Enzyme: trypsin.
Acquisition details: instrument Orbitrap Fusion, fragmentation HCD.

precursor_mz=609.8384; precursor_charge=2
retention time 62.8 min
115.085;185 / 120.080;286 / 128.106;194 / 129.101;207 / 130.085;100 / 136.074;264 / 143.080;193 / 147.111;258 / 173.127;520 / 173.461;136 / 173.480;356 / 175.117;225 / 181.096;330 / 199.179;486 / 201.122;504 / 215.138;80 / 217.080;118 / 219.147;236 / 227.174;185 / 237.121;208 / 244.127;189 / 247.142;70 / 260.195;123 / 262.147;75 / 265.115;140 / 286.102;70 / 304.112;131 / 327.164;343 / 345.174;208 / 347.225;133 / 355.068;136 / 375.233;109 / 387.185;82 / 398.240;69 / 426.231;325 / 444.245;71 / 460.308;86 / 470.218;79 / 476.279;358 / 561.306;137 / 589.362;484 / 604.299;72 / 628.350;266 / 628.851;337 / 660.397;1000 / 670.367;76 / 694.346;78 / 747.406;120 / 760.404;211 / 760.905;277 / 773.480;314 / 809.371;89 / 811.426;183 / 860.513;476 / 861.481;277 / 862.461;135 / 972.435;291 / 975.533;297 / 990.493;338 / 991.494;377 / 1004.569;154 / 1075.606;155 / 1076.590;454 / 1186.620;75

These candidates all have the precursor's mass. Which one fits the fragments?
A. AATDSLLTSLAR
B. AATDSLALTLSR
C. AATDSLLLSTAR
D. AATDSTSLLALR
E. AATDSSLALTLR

Candidate B. Ion matches (b and y): 8 for A, 12 for B, 8 for C, 7 for D and 7 for E.

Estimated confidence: very strong, 99%
Annotation: 660.397 [y6+], 589.362 [y5+], 860.513 [y8+], 1076.590 [y10+], 476.279 [y4+], 773.480 [y7+], 975.533 [y9+], 175.117 [y1+], 143.080 [b2+], 244.127 [b3+], 115.085 [a2+], 304.112 [internal TDS], 375.233 [y3+], 387.185 [internal DSLA], 262.147 [y2+], 286.102 [internal TDS-H2O]